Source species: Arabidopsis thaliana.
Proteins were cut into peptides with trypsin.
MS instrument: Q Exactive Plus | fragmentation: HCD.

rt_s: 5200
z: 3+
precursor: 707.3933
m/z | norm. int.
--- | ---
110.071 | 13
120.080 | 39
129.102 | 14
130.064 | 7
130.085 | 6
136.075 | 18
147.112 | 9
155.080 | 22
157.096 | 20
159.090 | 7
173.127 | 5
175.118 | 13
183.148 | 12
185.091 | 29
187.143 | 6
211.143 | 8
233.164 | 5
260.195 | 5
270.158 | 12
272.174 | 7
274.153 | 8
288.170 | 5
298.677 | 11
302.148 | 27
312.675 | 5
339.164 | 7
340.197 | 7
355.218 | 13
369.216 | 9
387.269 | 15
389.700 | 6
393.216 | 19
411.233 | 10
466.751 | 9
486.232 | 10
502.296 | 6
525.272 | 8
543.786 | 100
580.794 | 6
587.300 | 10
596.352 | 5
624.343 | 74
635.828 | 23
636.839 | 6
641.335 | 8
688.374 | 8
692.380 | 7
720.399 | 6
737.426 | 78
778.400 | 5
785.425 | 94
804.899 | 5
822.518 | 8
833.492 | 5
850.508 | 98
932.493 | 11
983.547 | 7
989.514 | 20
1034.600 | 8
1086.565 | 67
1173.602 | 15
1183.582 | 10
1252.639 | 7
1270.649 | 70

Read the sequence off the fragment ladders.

For the precursor at m/z 707.3933 in charge state 3+, the neutral mass is 2119.158 Da.

From the C-terminus, the y series, with water plus one proton (19.018) as its origin:
y1 175.118: +156.100 = R
y3 387.269: +212.151 = possibly L/I + V (order not shown)
y4 502.296: +115.027 = D
y5 688.374: +186.078 = W
y6 785.425: +97.051 = P
y7 932.493: +147.068 = F
y8 989.514: +57.021 = G
y9 1086.565: +97.051 = P
y10 1173.602: +87.037 = S
y11 1270.649: +97.047 = P
Between the last y ion and the whole peptide (MH+): 849.52 = an unassigned stretch

b ladder as read from the N-terminus, with a proton (1.007) as the base:
b? 340.197: +339.190 = an unassigned stretch
b? 411.233: +71.036 = A
b? 525.272: +114.039 = N
b? 624.343: +99.071 = V
b? 737.426: +113.083 = L/I
b? 850.508: +113.082 = L/I
b? 1034.600: +184.092 = possibly P + S (order not shown)

These singly charged ions give only part of the sequence: (339.190 Da)ANVLLPSPGFPWD(212.151 Da)R. I and L are not distinguished.

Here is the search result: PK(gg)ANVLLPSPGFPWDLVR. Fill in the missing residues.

Gap 339.190 -> PK(gg) (339.191)
Gap 212.151 -> LV (212.152)
Total: 2119.158 Da calculated, 2119.158 Da from the precursor.

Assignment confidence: confident
Assignments: 175.118 y1 | 387.269 y3 | 502.296 y4 | 688.374 y5 | 785.425 y6 | 393.216 y6++ | 932.493 y7 | 466.751 y7++ | 989.514 y8 | 1086.565 y9 | 543.786 y9++ | 1173.602 y10 | 587.300 y10++ | 1270.649 y11 | 635.828 y11++ | 340.197 b2 | 411.233 b3 | 525.272 b4 | 624.343 b5 | 312.675 b5++ | 737.426 b6 | 369.216 b6++ | 850.508 b7 | 1034.600 b9 | 1252.639 y11-H2O | 720.399 b6-NH3 | 596.352 a5 | 822.518 a7 | 155.080 internal PG | 157.096 internal PS-CO | 183.148 internal LP-CO | 185.091 internal PS | 211.143 internal LP | 302.148 internal PGF | 339.164 internal PSPG | 486.232 internal PSPGF | 120.080 immonium F | 159.090 immonium W